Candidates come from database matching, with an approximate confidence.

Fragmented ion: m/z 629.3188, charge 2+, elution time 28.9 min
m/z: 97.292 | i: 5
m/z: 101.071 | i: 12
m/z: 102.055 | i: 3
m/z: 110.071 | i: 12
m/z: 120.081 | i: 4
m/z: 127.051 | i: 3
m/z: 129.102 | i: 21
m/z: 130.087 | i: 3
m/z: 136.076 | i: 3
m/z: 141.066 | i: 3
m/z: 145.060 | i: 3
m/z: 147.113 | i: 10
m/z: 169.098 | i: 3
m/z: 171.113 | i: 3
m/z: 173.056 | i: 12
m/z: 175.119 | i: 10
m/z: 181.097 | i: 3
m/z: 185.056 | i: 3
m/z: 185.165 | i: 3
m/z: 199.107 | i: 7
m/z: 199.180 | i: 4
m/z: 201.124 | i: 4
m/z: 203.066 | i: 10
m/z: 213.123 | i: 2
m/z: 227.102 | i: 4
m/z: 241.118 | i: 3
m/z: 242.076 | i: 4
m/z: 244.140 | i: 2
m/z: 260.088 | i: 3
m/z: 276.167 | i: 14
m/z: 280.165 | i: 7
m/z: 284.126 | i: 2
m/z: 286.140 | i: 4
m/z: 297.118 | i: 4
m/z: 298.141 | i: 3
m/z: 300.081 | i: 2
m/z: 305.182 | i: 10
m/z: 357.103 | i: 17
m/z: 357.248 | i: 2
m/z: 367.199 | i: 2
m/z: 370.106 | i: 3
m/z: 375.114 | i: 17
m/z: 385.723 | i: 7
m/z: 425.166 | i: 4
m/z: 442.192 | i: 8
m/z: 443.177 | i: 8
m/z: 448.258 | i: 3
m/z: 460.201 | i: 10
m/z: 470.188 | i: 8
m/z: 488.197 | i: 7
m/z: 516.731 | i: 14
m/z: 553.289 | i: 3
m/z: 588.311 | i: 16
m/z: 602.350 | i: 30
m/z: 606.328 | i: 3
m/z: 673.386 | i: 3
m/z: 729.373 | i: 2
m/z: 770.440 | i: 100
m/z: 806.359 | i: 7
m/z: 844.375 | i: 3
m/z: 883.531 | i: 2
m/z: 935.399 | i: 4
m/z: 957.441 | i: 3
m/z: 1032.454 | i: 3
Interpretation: GDSDLPAPTVSAK
Estimated probability: 0.99
Next best: -
Mods: none
Elemental formula: C53H88N14O21
Calculated mass: 1256.6248 Da
Intensity explained: 61%
Cleavages seen: 8 of 12
Precursor neutral mass: 1256.623 Da
Peak identities: 147.113 -> y1, 305.182 -> y3, 602.350 -> y6, 673.386 -> y7, 770.440 -> y8, 385.723 -> y8++, 883.531 -> y9, 173.056 -> b2, 260.088 -> b3, 375.114 -> b4, 488.197 -> b5, 129.102 -> y1-H2O, 130.087 -> y1-NH3, 201.124 -> y2-NH3, 242.076 -> b3-H2O, 357.103 -> b4-H2O, 470.188 -> b5-H2O, 145.060 -> a2, 460.201 -> a5, 169.098 -> PA internal, 171.113 -> PT-CO internal, 181.097 -> PT-H2O internal, 185.056 -> DS-H2O internal, 199.107 -> PT internal, 203.066 -> DS internal, 367.199 -> PAPT internal

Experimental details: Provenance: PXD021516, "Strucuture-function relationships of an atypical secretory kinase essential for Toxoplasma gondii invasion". The analysed material came from Toxoplasma gondii GT1. The proteins had been digested by trypsin. Instrument of acquisition: Q Exactive Plus.